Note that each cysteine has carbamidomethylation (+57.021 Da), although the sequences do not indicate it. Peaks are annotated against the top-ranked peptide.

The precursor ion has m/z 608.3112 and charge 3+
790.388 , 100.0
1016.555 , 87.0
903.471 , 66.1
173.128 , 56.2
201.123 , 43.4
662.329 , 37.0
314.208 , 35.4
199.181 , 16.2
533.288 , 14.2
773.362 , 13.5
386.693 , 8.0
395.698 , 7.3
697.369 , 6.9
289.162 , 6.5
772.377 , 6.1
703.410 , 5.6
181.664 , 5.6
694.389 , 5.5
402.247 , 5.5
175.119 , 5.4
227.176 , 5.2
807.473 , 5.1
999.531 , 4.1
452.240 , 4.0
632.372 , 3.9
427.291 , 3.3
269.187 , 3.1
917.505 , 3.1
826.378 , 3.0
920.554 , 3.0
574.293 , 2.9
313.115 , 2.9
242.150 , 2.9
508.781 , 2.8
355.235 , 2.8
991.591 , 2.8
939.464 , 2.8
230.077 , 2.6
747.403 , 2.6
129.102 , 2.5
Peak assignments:
  694.389 y5+
  807.473 y6+
  920.554 y7+
  991.591 y8+
  697.369 y12++
  230.077 b2+
  129.102 y1-H2O+
  313.115 b3-H2O+
What it could be:
1) DNTVGTDEALLDIYRK 0.90
Mods: none | Precursor error: +0.5 ppm | Bond coverage: 6 of 15 | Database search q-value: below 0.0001 | Protein match: DNA-directed RNA polymerase subunit beta (rpoB, P9WGY9) | Residues: 265-280 | Organism: Mycobacterium tuberculosis | Stretches of unproven order: D1-N2, T3-V4, G5-E8, D12-K16
Looks chimeric with: TVLIQEMINR (2+, m/z 608.84): y1+ 175.119, b2+ 201.123, y2+ 289.162, b3+ 314.208, y3+ 402.247, b4+ 427.291, y4+ 533.288, y5+ 662.329, y6+ 790.388, y7+ 903.471, y8+ 1016.555

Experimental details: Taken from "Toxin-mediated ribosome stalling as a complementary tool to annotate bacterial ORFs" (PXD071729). Material from Mycobacterium tuberculosis H37Rv was analysed. Cleavage enzyme: trypsin. These spectra were measured on Orbitrap Eclipse.